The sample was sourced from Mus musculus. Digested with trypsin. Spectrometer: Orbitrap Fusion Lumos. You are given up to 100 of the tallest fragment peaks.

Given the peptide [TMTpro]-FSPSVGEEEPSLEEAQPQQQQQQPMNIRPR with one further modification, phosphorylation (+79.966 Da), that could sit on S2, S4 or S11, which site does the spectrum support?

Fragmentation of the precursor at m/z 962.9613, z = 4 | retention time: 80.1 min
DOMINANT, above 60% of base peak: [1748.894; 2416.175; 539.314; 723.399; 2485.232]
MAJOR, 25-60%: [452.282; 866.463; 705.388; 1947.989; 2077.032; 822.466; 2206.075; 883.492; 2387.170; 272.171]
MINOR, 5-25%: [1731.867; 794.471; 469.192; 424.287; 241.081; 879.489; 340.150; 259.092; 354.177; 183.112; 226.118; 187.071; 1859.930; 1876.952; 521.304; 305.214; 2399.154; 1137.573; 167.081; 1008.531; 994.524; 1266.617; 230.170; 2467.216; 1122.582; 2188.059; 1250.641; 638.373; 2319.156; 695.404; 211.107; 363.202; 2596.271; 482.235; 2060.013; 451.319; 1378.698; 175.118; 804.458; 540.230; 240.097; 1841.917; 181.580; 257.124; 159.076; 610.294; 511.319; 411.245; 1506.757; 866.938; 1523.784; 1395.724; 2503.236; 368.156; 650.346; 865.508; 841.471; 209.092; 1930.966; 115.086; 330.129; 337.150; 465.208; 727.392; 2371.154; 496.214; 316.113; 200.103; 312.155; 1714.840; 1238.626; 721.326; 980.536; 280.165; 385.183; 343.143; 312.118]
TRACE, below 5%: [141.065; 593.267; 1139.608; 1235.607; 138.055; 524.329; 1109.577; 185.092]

Compatible with b4+ at 723.399, b5+ at 822.466 and b6+ at 879.489: S11. Not compatible: S4. It is S11, and not S2, that fits b2+ at 539.314, b4+ at 723.399 and b5+ at 822.466. The answer is S11, corresponding to [TMTpro]-FSPSVGEEEPS[Phospho]LEEAQPQQQQQQPMNIRPR.

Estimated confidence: 0.99
What each peak is: 175.118 (y1+), 272.171 (y2+), 883.492 (y7+), 1139.608 (y9+), 1395.724 (y11+), 1523.784 (y12+), 1748.894 (y14+), 1876.952 (y15+), 1947.989 (y16+), 2077.032 (y17+), 2206.075 (y18+), 2319.156 (y19+), 452.282 (b1+), 539.314 (b2+), 723.399 (b4+), 822.466 (b5+), 879.489 (b6+), 1008.531 (b7+), 1137.573 (b8+), 1266.617 (b9+), 411.245 (y3-NH3+), 524.329 (y4-NH3+), 638.373 (y5-NH3+), 866.463 (y7-NH3+), 994.524 (y8-NH3+), 1122.582 (y9-NH3+), 1250.641 (y10-NH3+), 1378.698 (y11-NH3+), 1506.757 (y12-NH3+), 1731.867 (y14-NH3+), 1859.930 (y15-NH3+), 1930.966 (y16-NH3+), 2060.013 (y17-NH3+), 2188.059 (y18-H2O+), 2485.232 (y21-H3PO4+), 521.304 (b2-H2O+), 705.388 (b4-H2O+), 804.458 (b5-H2O+), 424.287 (a1+), 511.319 (a2+), 695.404 (a4+), 794.471 (a5+), 980.536 (a7+), 1109.577 (a8+), 1238.626 (a9+), 159.076 (internal GE-CO), 167.081 (internal SP-H2O), 185.092 (internal SP), 187.071 (internal GE), 200.103 (internal AQ), 226.118 (internal QP), 241.081 (internal EE-H2O), 257.124 (internal QQ), 259.092 (internal EE), 312.118 (internal EEA-H2O), 316.113 (internal GEE), 330.129 (internal EEA), 343.143 (internal PMN), 354.177 (internal QPQ), 385.183 (internal QQQ), 482.235 (internal QPQQ), 610.294 (internal PQQQQ), 305.214 (whole tag)